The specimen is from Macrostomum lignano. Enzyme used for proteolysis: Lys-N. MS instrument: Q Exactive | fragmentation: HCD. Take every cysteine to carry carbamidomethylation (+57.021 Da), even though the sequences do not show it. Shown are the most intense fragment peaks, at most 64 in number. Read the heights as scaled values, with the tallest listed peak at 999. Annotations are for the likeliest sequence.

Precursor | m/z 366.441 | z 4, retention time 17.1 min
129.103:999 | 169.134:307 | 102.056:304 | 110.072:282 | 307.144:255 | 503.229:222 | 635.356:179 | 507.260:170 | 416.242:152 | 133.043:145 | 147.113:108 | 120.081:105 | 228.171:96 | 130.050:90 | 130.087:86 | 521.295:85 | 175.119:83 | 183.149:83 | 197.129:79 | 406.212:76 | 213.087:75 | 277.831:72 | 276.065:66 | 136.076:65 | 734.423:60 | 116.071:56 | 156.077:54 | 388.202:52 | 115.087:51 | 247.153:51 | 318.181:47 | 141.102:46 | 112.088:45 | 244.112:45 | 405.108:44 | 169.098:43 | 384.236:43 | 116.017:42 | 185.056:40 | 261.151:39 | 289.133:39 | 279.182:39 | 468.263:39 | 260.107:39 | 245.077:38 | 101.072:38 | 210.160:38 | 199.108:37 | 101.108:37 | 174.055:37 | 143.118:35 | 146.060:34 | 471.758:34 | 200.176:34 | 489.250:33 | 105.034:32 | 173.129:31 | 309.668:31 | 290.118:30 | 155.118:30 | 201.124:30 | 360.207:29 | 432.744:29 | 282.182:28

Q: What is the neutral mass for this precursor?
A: Mass (neutral) 1461.735 Da, computed as (m/z − 1.00728) × 4.

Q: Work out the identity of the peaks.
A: y1 (147.113), y2 (307.144), y3 (406.212), y4 (507.260), y5 (635.356), y5^2 (318.181), y6 (734.423), y7^2 (416.242), y7^3 (277.831), b2 (228.171), b3 (388.202), b4 (503.229), y1-H2O (129.103), y1-NH3 (130.087), y2-H2O (289.133), y2-NH3 (290.118), y4-H2O (489.250), y5-NH3^2 (309.668), y8-H2O^2 (471.758), b2-H2O (210.160), a1 (101.108), a2 (200.176), a3 (360.207), internal-CDE (405.108), imm(E) (102.056), imm(C(cam)) (133.043)

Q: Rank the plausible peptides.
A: {"KVCDEPVKTVCK": 0.99}

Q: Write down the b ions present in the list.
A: b2, b3 and b4.

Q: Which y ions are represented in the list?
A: y1, y2, y3, y4, y5, y6 and y7.

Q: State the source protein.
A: IGFBP N-terminal domain-containing protein (A0A1I8HLG2), residues 96 to 107.